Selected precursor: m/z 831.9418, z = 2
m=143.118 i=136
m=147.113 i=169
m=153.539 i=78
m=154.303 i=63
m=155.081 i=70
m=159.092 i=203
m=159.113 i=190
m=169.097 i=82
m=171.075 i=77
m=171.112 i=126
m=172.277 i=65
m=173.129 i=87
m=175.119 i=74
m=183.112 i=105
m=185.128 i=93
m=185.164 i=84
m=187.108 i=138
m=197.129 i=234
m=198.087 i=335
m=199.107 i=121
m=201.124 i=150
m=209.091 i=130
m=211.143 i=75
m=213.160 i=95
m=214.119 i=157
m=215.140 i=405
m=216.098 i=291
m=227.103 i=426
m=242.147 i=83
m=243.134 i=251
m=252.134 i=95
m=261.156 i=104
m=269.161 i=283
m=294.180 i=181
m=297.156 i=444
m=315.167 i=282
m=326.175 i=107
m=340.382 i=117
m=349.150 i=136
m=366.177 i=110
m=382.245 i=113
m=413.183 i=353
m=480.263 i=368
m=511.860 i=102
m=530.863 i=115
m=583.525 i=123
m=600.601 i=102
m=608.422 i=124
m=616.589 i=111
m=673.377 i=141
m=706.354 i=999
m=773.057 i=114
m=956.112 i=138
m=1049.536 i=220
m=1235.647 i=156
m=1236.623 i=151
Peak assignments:
147.113,y1
159.092,Imm-W
198.087,b3-H2O
216.098,b3
294.180,y2
297.156,b4-H2O
315.167,b4
413.183,int PEW
480.263,y3
706.354,y5
1049.536,y8
1235.647,y10
Possible peptides:
1. GASVISVLTEPEWFK 99%
Modifications: none; Chemical formula: C78H119N17O23; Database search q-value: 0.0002; Protein's organism: Madurella mycetomatis; Precursor neutral mass: 1661.869 Da; Termini: one end was not made by the enzyme

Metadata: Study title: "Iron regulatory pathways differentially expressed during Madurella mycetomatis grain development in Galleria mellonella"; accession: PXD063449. The sample comes from Madurella mycetomatis. Experimental condition: strain: MM55; material: mycelia; treatment: iron limitation; time: 7 days; medium: iron-deplete yeast nitrogen base with glucose and glutamine, pH 6.5; extract: SDS lysate, FASP tryptic digest. The protein sample was treated with trypsin for digestion. Instrument and fragmentation method: Q Exactive, HCD.